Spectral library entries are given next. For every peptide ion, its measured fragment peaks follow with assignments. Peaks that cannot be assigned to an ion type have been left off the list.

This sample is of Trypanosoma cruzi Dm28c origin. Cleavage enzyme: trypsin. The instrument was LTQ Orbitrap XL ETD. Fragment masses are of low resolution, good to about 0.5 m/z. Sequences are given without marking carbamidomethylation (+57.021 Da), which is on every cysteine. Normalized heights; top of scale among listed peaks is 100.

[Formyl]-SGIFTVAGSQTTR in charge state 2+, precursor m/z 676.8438
Mz: 286.11 height: 8 id: b3 | Mz: 377.25 height: 9 id: y3
Mz: 433.24 height: 8 id: b4 | Mz: 505.32 height: 12 id: y4
Mz: 516.34 height: 19 id: b5-H2O | Mz: 534.30 height: 19 id: b5
Mz: 574.39 height: 7 id: y5-H2O | Mz: 592.39 height: 20 id: y5
Mz: 615.36 height: 100 id: b6-H2O | Mz: 616.28 height: 13 id: b6-H2O iso1
Mz: 631.34 height: 27 id: y6-H2O | Mz: 632.45 height: 13 id: y6-H2O iso1
Mz: 633.38 height: 37 id: b6 | Mz: 649.42 height: 85 id: y6
Mz: 650.41 height: 10 id: y6 iso1 | Mz: 702.42 height: 20 id: y7-H2O
Mz: 704.39 height: 38 id: b7 | Mz: 705.48 height: 8 id: b7 iso1
Mz: 720.41 height: 70 id: y7 | Mz: 721.42 height: 8 id: y7 iso1
Mz: 761.48 height: 16 id: b8 | Mz: 819.45 height: 10 id: y8
Mz: 820.42 height: 12 id: a9 | Mz: 830.52 height: 7 id: b9-H2O
Mz: 848.43 height: 12 id: b9 | Mz: 902.48 height: 7 id: y9-H2O
Mz: 920.50 height: 9 id: y9 | Mz: 1077.50 height: 17 id: b11
Chance of being right: 85%
Runners-up: S[Formyl]GIFTVAGSQTTR | 5%

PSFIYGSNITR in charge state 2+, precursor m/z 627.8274
Mz: 314.11 height: 17 id: b3-H2O | Mz: 332.24 height: 16 id: b3
Mz: 417.20 height: 22 id: a4 | Mz: 427.33 height: 3 id: b4-H2O
Mz: 445.23 height: 15 id: b4 | Mz: 446.35 height: 2 id: b4 iso1
Mz: 503.34 height: 6 id: y4 | Mz: 504.31 height: 2 id: y4 iso1
Mz: 580.28 height: 8 id: a5 | Mz: 590.29 height: 24 id: y5
Mz: 647.33 height: 70 id: y6 | Mz: 648.33 height: 16 id: y6 iso1
Mz: 665.46 height: 2 id: b6 | Mz: 810.39 height: 100 id: y7
Mz: 811.39 height: 29 id: y7 iso1 | Mz: 923.43 height: 19 id: y8
Mz: 924.42 height: 10 id: y8 iso1 | Mz: 979.60 height: 2 id: b9
Mz: 1070.48 height: 15 id: y9 | Mz: 1071.46 height: 8 id: y9 iso1
Mz: 1157.64 height: 9 id: y10 | Mz: 1158.51 height: 4 id: y10 iso1
Chance of being right: 99%